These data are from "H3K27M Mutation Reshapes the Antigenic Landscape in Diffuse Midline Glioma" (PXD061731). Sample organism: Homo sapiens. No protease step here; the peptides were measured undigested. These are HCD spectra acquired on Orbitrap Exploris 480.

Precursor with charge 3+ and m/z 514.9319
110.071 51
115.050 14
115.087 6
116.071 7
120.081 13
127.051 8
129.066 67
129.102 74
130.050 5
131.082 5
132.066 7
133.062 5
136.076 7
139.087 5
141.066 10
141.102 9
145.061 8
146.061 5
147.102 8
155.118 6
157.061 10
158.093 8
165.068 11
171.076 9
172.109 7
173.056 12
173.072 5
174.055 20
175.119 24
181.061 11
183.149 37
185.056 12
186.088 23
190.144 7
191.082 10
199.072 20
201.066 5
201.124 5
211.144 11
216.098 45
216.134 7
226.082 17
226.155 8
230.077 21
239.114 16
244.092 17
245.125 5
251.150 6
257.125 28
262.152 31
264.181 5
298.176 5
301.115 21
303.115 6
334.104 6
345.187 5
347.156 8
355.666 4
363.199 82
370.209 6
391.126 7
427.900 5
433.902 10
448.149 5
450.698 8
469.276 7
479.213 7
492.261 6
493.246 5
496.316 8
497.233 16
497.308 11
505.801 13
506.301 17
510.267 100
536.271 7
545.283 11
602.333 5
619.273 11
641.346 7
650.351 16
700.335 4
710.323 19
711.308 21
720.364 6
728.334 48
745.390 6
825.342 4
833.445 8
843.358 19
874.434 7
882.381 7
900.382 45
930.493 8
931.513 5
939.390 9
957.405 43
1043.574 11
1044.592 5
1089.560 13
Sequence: NEPISKEEFVIHT
How sure: 99%
Modifications: none
Calculated mass: 1541.7726 Da
Explained intensity: 23%
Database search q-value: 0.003
Protein match: Leucine-rich repeat transmembrane protein FLRT3 (FLRT3, Q9NZU0)
Residues: 601-613
Protein's organism: Homo sapiens
Observed mass: 1541.774 Da
Peak assignments:
257.125 → y2
129.066 → y2^2
370.209 → y3
469.276 → y4
745.390 → y6
874.434 → y7
1089.560 → y9
545.283 → y9^2
650.351 → y11^2
433.902 → y11^3
244.092 → b2
239.114 → y2-H2O
641.346 → y11-H2O^2
226.082 → b2-H2O
216.098 → a2
298.176 → int. PIS
110.071 → Imm-H
120.081 → Imm-F